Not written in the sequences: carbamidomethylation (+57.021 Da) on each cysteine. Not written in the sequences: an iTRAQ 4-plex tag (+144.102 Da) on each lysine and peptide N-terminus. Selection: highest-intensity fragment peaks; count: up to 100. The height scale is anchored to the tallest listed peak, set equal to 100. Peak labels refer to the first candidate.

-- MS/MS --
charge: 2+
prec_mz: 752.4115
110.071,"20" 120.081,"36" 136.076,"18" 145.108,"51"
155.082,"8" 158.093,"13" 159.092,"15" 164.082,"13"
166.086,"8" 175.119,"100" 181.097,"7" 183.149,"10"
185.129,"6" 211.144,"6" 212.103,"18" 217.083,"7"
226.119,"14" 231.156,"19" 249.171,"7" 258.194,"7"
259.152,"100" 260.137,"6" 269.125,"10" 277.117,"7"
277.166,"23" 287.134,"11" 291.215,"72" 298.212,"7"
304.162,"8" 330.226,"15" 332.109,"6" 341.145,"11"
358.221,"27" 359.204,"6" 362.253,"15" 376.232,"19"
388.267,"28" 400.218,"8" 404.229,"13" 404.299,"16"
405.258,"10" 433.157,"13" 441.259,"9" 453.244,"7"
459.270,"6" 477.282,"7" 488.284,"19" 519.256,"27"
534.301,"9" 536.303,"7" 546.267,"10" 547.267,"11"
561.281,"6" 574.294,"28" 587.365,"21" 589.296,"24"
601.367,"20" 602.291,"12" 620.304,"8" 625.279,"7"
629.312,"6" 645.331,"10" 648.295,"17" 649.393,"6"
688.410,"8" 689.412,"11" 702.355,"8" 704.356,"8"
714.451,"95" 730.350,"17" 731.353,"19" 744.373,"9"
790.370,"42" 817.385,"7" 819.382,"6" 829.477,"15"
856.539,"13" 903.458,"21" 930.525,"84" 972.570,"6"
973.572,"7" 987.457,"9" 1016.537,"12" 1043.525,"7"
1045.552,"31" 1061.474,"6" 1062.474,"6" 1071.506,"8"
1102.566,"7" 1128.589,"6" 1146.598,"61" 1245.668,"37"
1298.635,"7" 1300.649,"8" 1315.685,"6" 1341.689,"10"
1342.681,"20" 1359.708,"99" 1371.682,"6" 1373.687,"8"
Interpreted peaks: 259.152 -> b1+; 175.119 -> y1+; 714.451 -> y6+; 930.525 -> y8+; 1146.598 -> y10+; 145.108 -> intact tag; 790.370 -> b6+; 1245.668 -> y11+; 1045.552 -> y9+; 574.294 -> b4+; 358.221 -> b2+; 903.458 -> b7+; 601.367 -> y5+; 488.284 -> y4+; 231.156 -> a1+; 330.226 -> a2+; 829.477 -> y7+; 158.093 -> y1-NH3+; 433.157 -> int TDTD; 1016.537 -> b8+; 287.134 -> y2-NH3+; 441.259 -> b3-H2O+; 304.162 -> y2+; 400.218 -> y3-NH3+; 217.083 -> int TD; 298.212 -> int ILA; 459.270 -> b3+; 332.109 -> int DTD; 185.129 -> int LA; 1128.589 -> y10-H2O+
Leading candidate: NVTDTDILALER [0.99]
Formula: C61[13C]3H110N17[15N]O23
Calculated monoisotopic mass: 1502.8062 Da
Mass error: +1.5 ppm
Cleavages seen: 10 of 11
Organism: Mus musculus
Precursor neutral mass: 1502.808 Da

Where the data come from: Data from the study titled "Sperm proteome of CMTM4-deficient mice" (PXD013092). Taxonomy: Mus musculus. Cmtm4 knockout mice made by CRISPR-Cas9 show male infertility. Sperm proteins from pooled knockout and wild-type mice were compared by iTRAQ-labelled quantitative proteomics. The enzyme used for digestion was trypsin. Spectra from Q Exactive.